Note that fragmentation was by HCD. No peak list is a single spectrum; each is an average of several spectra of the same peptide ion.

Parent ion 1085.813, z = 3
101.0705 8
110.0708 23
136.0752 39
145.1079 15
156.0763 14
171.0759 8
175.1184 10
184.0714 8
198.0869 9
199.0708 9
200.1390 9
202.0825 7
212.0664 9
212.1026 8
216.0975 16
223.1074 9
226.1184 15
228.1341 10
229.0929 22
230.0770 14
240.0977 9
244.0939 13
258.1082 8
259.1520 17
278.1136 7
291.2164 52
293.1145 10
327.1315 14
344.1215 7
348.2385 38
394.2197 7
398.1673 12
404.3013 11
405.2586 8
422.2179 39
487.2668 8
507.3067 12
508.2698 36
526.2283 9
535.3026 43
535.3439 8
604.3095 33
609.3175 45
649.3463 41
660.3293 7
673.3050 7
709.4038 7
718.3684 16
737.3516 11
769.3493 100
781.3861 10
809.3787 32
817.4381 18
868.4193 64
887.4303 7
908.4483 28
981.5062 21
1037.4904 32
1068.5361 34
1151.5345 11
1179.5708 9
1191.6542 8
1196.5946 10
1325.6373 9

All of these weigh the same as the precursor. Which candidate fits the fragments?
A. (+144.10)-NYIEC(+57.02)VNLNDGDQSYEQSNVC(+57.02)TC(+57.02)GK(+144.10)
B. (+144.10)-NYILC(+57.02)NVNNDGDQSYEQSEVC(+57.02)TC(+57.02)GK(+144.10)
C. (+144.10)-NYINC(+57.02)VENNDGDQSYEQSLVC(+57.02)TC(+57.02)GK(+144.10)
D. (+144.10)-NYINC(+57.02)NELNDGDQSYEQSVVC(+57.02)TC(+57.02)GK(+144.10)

(+144.10)-NYINC(+57.02)VENNDGDQSYEQSLVC(+57.02)TC(+57.02)GK(+144.10), listed as C.

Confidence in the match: 99%
Peak identities:
  769.3493 y5
  868.4193 y6
  291.2164 y1
  609.3175 y4
  535.3026 b3
  649.3463 b4
  136.0752 imm(Y)
  422.2179 b2
  348.2385 y2
  508.2698 y3
  1068.5361 y8
  809.3787 b5
  1037.4904 b7
  908.4483 b6
  229.0929 int. NN
  981.5062 y7
  259.1520 b1
  216.0975 int. QS
  145.1079 intact tag
  230.0770 int. ND
  244.0939 int. EN
  507.3067 a3
  1151.5345 b8
  1196.5946 y9
  228.1341 int. IN
  293.1145 int. YE
  781.3861 a5
  1179.5708 y9-NH3
  1325.6373 y10
  198.0869 int. QS-H2O
  240.0977 int. EQ-H2O
  200.1390 int. IN-CO
  101.0705 imm(Q)
  258.1082 int. EQ
  202.0825 int. ND-CO
  394.2197 a2
  344.1215 int. NND